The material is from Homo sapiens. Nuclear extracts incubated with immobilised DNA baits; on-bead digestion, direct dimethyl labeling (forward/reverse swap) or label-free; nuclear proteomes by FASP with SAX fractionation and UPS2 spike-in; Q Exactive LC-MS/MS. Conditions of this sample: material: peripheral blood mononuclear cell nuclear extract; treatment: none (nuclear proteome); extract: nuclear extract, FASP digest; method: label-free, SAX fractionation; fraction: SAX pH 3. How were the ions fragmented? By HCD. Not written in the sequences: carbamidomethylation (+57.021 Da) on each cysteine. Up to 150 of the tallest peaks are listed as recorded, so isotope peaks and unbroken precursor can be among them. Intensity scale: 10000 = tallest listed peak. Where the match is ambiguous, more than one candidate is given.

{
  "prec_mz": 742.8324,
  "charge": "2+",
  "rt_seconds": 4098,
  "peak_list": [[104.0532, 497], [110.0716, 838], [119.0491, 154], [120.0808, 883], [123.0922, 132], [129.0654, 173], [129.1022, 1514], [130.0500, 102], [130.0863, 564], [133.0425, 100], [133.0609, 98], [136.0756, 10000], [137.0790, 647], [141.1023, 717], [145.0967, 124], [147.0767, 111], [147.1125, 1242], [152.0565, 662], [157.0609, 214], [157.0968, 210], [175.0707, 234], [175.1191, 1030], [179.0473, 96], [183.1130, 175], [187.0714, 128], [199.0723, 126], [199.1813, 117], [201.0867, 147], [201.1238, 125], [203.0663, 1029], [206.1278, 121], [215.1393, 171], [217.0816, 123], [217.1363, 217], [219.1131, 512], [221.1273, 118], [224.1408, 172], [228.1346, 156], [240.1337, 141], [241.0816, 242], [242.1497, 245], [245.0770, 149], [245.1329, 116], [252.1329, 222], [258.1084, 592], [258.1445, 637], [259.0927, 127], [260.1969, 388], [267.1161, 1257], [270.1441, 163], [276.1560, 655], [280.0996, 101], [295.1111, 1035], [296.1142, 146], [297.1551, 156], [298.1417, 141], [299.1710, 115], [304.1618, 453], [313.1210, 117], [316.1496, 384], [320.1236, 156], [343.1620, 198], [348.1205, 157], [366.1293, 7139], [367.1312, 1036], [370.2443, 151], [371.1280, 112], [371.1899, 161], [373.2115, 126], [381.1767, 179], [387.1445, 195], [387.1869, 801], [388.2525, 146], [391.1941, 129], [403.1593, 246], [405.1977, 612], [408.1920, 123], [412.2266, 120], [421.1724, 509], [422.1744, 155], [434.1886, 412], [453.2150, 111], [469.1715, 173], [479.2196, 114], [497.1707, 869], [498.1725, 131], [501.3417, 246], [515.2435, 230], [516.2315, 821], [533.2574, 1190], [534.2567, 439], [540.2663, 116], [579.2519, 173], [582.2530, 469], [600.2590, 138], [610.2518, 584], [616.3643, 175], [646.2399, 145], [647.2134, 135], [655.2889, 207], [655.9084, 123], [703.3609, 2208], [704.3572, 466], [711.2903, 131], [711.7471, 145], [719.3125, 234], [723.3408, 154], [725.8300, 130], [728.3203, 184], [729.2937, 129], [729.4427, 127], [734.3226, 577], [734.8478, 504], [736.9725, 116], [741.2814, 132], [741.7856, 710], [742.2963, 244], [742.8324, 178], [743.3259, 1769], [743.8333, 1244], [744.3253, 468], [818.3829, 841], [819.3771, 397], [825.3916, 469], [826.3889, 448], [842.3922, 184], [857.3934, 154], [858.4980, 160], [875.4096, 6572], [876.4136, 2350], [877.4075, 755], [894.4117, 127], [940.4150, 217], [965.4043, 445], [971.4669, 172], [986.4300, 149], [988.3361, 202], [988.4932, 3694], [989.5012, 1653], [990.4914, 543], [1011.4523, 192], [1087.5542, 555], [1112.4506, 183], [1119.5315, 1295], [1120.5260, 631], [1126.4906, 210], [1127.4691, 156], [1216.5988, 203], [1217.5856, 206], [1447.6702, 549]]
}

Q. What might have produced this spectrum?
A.
- SDYMLGDGIQEEK - 0.99

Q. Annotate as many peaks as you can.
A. 147.1125 y1, 276.1560 y2, 405.1977 y3, 533.2574 y4, 703.3609 y6, 818.3829 y7, 875.4096 y8, 988.4932 y9, 1119.5315 y10, 203.0663 b2, 366.1293 b3, 497.1707 b4, 610.2518 b5, 129.1022 y1-H2O, 130.0863 y1-NH3, 258.1445 y2-H2O, 387.1869 y3-H2O, 515.2435 y4-H2O, 516.2315 y4-NH3, 857.3934 y8-H2O, 971.4669 y9-NH3, 348.1205 b3-H2O, 175.0707 a2, 469.1715 a4, 734.3226 p-NH3^2+, 742.8324 p^2+, 217.1363 int ML-CO, 241.0816 int EE-H2O, 242.1497 int IQ, 245.1329 int ML, 258.1084 int QE, 259.0927 int EE, 267.1161 int YM-CO, 295.1111 int YM, 299.1710 int GIQ, 343.1620 int LGDG, 371.1899 int IQE, 408.1920 int YML, 104.0532 immonium M, 136.0756 immonium Y, 137.0790 immonium Y isotope, 296.1142 int YM isotope, 367.1312 b3 isotope, 498.1725 b4 isotope, 534.2567 y4 isotope, 876.4136 y8 isotope, 989.5012 y9 isotope, 1120.5260 y10 isotope

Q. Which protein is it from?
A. Ubiquitin carboxyl-terminal hydrolase 48 (USP48, Q86UV5), residues 125 to 137.

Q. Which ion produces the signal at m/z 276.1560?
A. m/z 276.1560 is assigned as y2, that is, the last 2 residues (EK), charge 1+.

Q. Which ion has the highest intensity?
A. For m/z 136.0756, the assignment is immonium Y: the immonium ion of tyrosine.